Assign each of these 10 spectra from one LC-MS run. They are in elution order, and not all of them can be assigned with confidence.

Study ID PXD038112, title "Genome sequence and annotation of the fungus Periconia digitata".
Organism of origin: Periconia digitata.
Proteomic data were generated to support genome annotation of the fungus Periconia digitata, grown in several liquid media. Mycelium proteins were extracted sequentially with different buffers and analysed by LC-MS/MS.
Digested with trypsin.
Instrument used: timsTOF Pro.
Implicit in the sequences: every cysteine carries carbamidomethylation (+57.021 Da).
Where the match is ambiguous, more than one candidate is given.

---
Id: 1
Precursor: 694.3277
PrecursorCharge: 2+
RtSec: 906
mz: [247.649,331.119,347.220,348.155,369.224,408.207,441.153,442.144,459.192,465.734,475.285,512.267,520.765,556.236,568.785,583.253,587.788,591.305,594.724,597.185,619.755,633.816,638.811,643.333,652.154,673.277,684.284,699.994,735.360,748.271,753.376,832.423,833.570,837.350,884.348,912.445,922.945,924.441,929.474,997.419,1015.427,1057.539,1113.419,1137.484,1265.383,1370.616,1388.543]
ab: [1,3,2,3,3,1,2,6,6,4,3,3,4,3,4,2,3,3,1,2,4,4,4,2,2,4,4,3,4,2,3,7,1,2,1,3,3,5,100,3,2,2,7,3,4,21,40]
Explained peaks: 331.119 = b3, 408.207 = y7-NH3++, 459.192 = b4, 475.285 = y4, 520.765 = y9-NH3++, 556.236 = b5, 583.253 = internal PPEMQ, 735.360 = y6, 832.423 = y7, 912.445 = y8-NH3, 929.474 = y8, 1057.539 = y9, 1137.484 = b10-NH3
Best match: SENQPPEMQISK (75%); or something else (25%)
Precursor neutral mass: 1386.641 Da

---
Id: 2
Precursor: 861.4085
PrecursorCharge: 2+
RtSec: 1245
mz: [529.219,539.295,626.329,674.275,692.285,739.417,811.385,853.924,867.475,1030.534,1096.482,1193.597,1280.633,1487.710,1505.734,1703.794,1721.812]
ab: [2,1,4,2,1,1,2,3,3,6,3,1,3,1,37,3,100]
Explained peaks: 529.219 = b5, 539.295 = y5, 626.329 = y6, 674.275 = b6-H2O, 692.285 = b6, 739.417 = y7, 867.475 = y8, 1030.534 = y9, 1096.482 = b9, 1193.597 = y10, 1280.633 = y11, 1487.710 = y13-H2O, 1505.734 = y13, 1721.812 = precursor
Best match: TDPQSYYQISGIHGR (99%)
Mods: none
Calculated mass: 1720.8169 Da
Precursor neutral mass: 1720.802 Da

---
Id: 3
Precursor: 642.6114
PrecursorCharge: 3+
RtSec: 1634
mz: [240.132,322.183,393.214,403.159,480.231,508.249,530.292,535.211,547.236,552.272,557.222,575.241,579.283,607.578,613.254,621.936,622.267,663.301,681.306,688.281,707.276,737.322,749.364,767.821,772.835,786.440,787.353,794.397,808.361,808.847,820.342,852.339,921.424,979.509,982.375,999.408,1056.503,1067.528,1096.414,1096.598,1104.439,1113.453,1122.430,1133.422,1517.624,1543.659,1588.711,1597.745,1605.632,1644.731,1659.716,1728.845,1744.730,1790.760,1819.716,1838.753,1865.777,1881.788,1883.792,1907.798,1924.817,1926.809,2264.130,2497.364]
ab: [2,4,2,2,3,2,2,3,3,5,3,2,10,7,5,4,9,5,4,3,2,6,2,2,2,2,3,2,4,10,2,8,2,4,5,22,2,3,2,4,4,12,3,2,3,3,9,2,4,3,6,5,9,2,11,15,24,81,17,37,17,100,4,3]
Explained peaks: 322.183 = y2, 552.272 = y4, 579.283 = b6, 1517.624 = y13, 1659.716 = y15
Best match: HEAAAVAVDTLNETEFR plus an iron(III) ion in place of three protons (+52.911 Da), site not determined (30%); or something else (70%)
Precursor neutral mass: 1924.812 Da

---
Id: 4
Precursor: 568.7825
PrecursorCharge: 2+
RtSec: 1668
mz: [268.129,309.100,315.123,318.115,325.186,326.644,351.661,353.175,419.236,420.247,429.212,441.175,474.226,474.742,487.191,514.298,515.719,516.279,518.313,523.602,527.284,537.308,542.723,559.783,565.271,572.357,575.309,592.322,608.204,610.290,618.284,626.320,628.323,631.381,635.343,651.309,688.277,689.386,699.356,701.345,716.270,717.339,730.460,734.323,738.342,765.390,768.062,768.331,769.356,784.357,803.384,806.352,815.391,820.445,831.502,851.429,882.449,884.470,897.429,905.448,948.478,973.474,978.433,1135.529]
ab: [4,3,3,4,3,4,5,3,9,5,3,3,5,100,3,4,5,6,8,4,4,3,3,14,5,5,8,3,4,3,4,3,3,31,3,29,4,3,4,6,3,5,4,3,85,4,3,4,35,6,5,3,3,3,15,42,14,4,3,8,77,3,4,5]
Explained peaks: 268.129 = b3-H2O, 474.742 = y8++, 651.309 = y5, 738.342 = y6, 851.429 = y7, 948.478 = y8
Best match: STPLSPFMEK (80%); or something else (20%)
Precursor neutral mass: 1135.550 Da

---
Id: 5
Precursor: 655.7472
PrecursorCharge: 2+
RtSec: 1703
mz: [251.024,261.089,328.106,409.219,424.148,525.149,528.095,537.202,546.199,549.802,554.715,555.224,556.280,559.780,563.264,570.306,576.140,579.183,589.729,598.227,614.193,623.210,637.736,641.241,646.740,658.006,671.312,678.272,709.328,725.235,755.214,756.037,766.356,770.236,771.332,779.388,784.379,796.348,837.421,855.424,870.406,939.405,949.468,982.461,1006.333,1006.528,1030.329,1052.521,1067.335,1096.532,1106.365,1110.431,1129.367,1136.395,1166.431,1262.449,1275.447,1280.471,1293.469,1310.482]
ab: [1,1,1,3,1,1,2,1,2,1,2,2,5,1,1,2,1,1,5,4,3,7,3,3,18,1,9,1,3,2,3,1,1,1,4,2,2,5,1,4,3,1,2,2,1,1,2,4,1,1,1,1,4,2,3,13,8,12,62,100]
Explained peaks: no ion series assigned
Best match: unidentified
Precursor neutral mass: 1309.480 Da

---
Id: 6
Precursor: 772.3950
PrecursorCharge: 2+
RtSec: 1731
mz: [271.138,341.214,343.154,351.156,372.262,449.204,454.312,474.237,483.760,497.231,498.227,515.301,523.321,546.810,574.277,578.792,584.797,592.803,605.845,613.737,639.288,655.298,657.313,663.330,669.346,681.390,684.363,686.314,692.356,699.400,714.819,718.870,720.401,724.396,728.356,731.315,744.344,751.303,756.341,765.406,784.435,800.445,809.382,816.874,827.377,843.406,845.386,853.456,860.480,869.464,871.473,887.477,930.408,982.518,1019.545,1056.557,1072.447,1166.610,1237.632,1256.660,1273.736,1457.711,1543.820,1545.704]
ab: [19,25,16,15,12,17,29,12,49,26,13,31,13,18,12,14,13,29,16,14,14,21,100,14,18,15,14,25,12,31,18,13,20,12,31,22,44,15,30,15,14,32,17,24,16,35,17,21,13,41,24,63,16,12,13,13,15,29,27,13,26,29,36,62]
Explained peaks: 271.138 = y3-H2O, 341.214 = b3, 343.154 = y4-NH3, 497.231 = internal PAEAQ, 523.321 = b5-H2O, 657.313 = y7, 681.390 = b7-H2O, 699.400 = b7, 744.344 = y8, 800.445 = b8, 827.377 = y9-H2O, 845.386 = y9, 869.464 = b9-H2O, 887.477 = b9, 1166.610 = b12-H2O, 1237.632 = b13-H2O
Best match: VQLLSSATSPAEAQAA (90%)
Mods: none
Calculated mass: 1542.7890 Da
Precursor neutral mass: 1542.775 Da

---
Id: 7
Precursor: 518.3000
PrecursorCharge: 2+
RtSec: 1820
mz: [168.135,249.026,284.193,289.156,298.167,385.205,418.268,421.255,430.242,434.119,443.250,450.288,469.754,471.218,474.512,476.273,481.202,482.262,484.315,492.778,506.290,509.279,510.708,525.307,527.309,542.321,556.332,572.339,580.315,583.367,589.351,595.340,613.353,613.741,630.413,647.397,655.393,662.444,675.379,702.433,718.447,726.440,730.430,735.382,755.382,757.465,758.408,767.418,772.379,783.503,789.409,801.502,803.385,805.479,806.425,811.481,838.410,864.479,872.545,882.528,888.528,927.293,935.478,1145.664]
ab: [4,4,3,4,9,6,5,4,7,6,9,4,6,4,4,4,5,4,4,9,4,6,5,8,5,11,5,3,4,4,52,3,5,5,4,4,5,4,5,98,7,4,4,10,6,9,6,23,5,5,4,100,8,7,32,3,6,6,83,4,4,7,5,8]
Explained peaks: 443.250 = internal LIDT, 476.273 = y4, 572.339 = y5-NH3, 589.351 = y5, 675.379 = b6, 702.433 = y6, 758.408 = b7-H2O, 783.503 = y7-H2O, 801.502 = y7, 872.545 = y8
Best match: YAVLIDTLK (99%)
Mods: none
Calculated mass: 1034.6012 Da
Precursor neutral mass: 1034.585 Da

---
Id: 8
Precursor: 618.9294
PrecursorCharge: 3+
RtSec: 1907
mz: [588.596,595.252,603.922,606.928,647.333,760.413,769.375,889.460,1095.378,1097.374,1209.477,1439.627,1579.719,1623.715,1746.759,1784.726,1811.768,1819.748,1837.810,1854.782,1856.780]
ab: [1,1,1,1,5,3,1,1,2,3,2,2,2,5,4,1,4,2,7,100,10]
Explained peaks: 595.252 = y15+++, 647.333 = y5, 760.413 = y6, 1095.378 = b10, 1623.715 = y14, 1854.782 = precursor
Best match: ACGQNPTLAEITELER plus an iron(III) ion in place of three protons (+52.911 Da), site not determined (40%); or something else (60%)
Precursor neutral mass: 1853.766 Da

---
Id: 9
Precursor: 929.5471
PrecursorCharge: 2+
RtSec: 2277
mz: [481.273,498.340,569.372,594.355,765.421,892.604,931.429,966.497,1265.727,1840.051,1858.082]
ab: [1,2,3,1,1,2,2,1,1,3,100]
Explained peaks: 481.273 = b5, 498.340 = y4, 569.372 = y5, 594.355 = b6, 765.421 = b8, 892.604 = y8, 966.497 = b10, 1858.082 = precursor
Best match: PVGQVLGNNSPLLAPILR (90%)
Mods: none
Calculated mass: 1857.0836 Da
Precursor neutral mass: 1857.080 Da

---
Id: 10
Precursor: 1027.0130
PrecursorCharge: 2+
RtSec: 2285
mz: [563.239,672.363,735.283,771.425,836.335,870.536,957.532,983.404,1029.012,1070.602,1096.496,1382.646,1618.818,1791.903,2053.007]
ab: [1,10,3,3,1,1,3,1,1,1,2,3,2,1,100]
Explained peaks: 563.239 = b6, 672.363 = y6, 735.283 = b8, 771.425 = y7, 836.335 = b9, 957.532 = y9, 983.404 = b10, 1070.602 = y10, 1096.496 = b11, 1618.818 = y16, 2053.007 = precursor
Best match: VYGDGAGDTFLSVVPTELGR (90%)
Mods: none
Calculated mass: 2052.0164 Da
Precursor neutral mass: 2052.011 Da